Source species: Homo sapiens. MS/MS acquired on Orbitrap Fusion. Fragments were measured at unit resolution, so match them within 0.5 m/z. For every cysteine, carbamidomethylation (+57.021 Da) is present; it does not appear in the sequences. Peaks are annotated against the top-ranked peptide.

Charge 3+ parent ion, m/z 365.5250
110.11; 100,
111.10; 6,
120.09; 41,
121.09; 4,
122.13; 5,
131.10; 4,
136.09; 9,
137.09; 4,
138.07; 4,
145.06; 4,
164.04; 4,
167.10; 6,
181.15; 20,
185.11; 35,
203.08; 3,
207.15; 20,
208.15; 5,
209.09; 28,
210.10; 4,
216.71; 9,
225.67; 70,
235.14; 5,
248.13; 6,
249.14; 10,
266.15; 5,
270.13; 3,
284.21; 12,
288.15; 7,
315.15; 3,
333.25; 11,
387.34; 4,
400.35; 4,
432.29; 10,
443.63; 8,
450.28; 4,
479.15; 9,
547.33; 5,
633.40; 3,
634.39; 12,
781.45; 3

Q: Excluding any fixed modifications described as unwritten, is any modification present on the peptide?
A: Yes. Modification(s): a heavy SILAC label on R8 and a heavy SILAC label on R9.

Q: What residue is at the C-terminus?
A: R = arginine.

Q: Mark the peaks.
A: 185.11 = y1 +R[+10.0083], 450.28 = y3 +VR[+10.0083], 225.67 = y3 2+, 400.35 = y6 2+ +FSD, 443.63 = y7 2+ +S, 479.15 = y8 2+ +A, 209.09 = b2 +HA, 333.25 = y2-H2O, 432.29 = y3-H2O, 547.33 = y4-H2O, 634.39 = y5-H2O, 781.45 = y6-H2O, 181.15 = a2, 110.11 = Imm-H, 120.09 = Imm-F

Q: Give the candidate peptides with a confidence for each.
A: HASFSDVR[+10.0083]R[+10.0083]
Chance of being right: 98%